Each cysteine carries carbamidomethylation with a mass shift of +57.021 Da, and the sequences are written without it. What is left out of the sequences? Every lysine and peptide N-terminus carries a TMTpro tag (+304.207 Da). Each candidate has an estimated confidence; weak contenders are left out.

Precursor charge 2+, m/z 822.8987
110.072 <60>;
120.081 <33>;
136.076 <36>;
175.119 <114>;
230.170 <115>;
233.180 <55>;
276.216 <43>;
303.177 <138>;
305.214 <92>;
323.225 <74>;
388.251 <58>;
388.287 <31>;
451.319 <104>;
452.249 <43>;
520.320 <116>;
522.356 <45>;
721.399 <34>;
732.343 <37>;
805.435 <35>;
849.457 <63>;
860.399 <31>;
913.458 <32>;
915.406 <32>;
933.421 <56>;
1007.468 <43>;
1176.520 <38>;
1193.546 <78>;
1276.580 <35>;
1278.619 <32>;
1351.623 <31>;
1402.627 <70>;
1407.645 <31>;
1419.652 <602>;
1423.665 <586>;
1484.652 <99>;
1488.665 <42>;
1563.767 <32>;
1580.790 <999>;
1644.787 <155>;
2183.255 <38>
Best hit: M[Oxidation]WFQWNEQR (confidence 90%)
Molecular formula: C69[13C]7H106N18[15N]2O19S; Calculated mass: 1643.7839 Da; Error: -0.7 ppm; Intensity explained: 22%; Bond coverage: 6 of 8; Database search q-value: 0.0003
Explained peaks: 120.08: Imm-F; 175.12: y1; 303.18: y2; 305.21: tag ion; 452.25: b1; 721.40: b3-64; 732.34: y5; 849.46: b4-64; 860.40: y6; 913.46: b4; 1007.47: y7; 1176.52: y8-17; 1193.55: y8; 1278.62: b7-64; 1644.79: parent

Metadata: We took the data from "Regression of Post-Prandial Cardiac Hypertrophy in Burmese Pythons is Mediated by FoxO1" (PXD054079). In terms of species, the sample is from Python bivittatus. Proteins were cut into peptides with trypsin. Instrument = Q Exactive HF-X. Where isotope peaks gave a fragment's charge, it was converted to its singly charged m/z.